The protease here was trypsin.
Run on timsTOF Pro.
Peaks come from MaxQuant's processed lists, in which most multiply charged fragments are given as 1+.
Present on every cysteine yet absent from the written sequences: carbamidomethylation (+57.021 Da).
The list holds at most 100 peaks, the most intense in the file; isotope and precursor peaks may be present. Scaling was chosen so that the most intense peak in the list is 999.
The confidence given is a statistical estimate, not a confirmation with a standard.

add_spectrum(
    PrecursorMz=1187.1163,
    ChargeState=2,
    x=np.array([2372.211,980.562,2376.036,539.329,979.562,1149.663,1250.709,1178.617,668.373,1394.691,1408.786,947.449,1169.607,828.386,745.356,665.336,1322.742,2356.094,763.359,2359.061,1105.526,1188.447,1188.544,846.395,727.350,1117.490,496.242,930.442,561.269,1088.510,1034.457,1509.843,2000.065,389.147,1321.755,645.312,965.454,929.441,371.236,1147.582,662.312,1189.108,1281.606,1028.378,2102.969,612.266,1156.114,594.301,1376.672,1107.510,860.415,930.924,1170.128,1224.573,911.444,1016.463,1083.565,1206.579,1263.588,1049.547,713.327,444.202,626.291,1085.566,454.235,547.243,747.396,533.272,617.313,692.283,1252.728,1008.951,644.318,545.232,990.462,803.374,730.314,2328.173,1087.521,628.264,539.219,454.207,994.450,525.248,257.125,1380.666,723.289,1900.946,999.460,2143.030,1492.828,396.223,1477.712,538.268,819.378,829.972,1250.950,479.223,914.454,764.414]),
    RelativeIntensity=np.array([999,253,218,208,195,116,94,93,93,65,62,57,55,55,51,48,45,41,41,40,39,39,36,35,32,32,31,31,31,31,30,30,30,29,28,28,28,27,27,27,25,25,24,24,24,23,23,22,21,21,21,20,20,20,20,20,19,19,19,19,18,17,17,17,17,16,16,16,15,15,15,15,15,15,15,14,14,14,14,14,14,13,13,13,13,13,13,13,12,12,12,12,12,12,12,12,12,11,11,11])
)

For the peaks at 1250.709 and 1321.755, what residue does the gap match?
Gap: 71.046 | Match: alanine (A) | Residue mass: 71.037

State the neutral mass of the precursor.
Using (m/z − 1.00728) × 2, the mass is 2372.218 Da.

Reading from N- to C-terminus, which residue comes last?
Arginine (R)

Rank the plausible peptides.
VSSTWTTTTSATGLPTLEPAPVR
Match confidence: high, 99%

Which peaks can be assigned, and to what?
371.236 y3, 533.272 a5, 539.329 y5, 561.269 b5, 662.312 b6, 668.373 y6, 745.356 b7-H2O, 763.359 b7, 846.395 b8-H2O, 947.449 b9-H2O, 965.454 b9, 979.562 y9, 1085.566 y21-NH3++, 1105.526 b11-H2O, 1149.663 y11, 1178.617 precursor-NH3++, 1206.579 b12-H2O, 1224.573 b12, 1250.709 y12, 1263.588 b13-H2O, 1281.606 b13, 1321.755 y13, 1376.672 b14-H2O, 1394.691 b14, 1408.786 y14, 1492.828 y15-NH3, 1509.843 y15

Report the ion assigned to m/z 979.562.
m/z 979.562 is identified as y9, representing the last 9 residues (PTLEPAPVR), charge 1+.

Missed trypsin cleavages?
Zero missed sites.

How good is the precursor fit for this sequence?
Error in ppm: -1.8 (calculated m/z 1187.1185).